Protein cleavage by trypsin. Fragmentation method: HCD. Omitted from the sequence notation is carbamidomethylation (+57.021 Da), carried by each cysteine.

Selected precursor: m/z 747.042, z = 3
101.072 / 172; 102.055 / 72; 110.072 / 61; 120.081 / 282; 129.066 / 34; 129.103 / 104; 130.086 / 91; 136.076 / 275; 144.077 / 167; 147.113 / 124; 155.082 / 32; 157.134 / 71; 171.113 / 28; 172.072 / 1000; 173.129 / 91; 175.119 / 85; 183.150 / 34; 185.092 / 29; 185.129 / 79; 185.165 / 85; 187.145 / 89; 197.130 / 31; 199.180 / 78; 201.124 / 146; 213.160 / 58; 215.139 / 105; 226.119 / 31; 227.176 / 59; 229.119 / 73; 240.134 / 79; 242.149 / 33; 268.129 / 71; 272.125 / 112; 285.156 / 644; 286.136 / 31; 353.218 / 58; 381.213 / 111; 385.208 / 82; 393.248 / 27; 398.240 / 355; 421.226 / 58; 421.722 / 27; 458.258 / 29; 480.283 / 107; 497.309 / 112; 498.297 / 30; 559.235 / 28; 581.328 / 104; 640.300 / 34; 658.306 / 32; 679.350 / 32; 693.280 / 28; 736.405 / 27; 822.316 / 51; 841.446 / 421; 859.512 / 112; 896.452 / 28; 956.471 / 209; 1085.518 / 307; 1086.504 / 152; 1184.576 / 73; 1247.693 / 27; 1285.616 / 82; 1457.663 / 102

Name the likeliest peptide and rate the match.
[Carbamyl]-QILVGDIGDTVEDPYTSFVK
Match probability: 0.99

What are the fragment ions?
147.113 is y1, 393.248 is y3, 197.130 is y3²⁺, 480.283 is y4, 581.328 is y5, 841.446 is y7, 421.226 is y7²⁺, 956.471 is y8, 1085.518 is y9, 1184.576 is y10, 1285.616 is y11, 1457.663 is y13, 172.072 is b1, 285.156 is b2, 398.240 is b3, 497.309 is b4, 129.103 is y1-H2O, 130.086 is y1-NH3, 268.129 is b2-NH3, 381.213 is b3-NH3, 144.077 is a1, 171.113 is internal-IG, 173.129 is internal-TV-CO, 185.165 is internal-LV-CO, 199.180 is internal-IL-CO, 201.124 is internal-TV, 213.160 is internal-LV, 227.176 is internal-IL, 229.119 is internal-DI, 272.125 is internal-VGD, 385.208 is internal-LVGD, 101.072 is Imm-Q, 102.055 is Imm-E, 120.081 is Imm-F, 136.076 is Imm-Y

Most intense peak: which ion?
The signal at m/z 172.072 is annotated b1: the first residue (Q), charge 1+.

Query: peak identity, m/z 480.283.
The ion y4 accounts for m/z 480.283: the last 4 residues (SFVK), charge 1+.